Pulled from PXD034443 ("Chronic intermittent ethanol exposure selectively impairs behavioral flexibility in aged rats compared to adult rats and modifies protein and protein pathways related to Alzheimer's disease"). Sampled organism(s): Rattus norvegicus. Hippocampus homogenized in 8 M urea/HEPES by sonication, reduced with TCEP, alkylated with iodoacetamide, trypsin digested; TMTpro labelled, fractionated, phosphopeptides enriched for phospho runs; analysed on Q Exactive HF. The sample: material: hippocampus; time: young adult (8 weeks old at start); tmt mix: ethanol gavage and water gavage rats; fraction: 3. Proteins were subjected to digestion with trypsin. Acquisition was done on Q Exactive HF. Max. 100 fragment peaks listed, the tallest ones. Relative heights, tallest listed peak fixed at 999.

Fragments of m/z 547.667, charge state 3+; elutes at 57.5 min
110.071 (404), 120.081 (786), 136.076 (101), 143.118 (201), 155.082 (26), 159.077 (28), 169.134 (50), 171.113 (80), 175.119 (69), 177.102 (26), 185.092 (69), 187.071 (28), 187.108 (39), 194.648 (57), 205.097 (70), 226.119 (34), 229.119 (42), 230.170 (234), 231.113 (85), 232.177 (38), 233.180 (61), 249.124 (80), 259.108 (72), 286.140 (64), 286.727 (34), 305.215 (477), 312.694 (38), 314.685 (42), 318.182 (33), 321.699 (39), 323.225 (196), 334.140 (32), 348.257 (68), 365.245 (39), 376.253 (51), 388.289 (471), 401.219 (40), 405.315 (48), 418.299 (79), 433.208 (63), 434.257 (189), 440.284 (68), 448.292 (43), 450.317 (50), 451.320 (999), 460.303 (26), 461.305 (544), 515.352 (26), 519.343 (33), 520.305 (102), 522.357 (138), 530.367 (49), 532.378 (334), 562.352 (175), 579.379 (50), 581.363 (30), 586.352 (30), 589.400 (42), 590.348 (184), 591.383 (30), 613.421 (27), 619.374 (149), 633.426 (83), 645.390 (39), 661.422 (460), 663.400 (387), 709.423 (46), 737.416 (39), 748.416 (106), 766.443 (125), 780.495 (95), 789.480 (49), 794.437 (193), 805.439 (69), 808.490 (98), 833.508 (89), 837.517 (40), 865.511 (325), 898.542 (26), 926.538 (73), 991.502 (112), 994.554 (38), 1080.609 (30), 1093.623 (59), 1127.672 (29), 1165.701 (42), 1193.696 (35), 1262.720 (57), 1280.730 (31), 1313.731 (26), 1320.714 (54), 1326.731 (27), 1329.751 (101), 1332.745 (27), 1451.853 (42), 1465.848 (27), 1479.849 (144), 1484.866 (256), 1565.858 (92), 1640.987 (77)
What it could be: {"VK[TMTpro]EFGIDPK[TMTpro]": "99%"}
Bond coverage: 7 of 8; Source protein: Glucose-6-phosphate isomerase (Gpi, Q6P6V0); Position in protein: 253-261; Protein's organism: Rattus norvegicus; Stretches of unproven order: V1-K2
Ion assignments: 120.081 [Imm-F], 286.140 [internal GID], 305.215 [whole tag], 318.182 [internal FGI], 334.140 [internal EFG], 433.208 [internal FGID], 451.320 [y1], 515.352 [b2-NH3], 532.378 [b2], 633.426 [a3], 645.390 [y3-H2O], 661.422 [b3], 663.400 [y3], 709.423 [internal K[TMTpro]EF], 766.443 [internal K[TMTpro]EFG], 780.495 [a4], 808.490 [b4], 833.508 [y5], 837.517 [a5], 865.511 [b5], 1093.623 [b7], 1640.987 [p]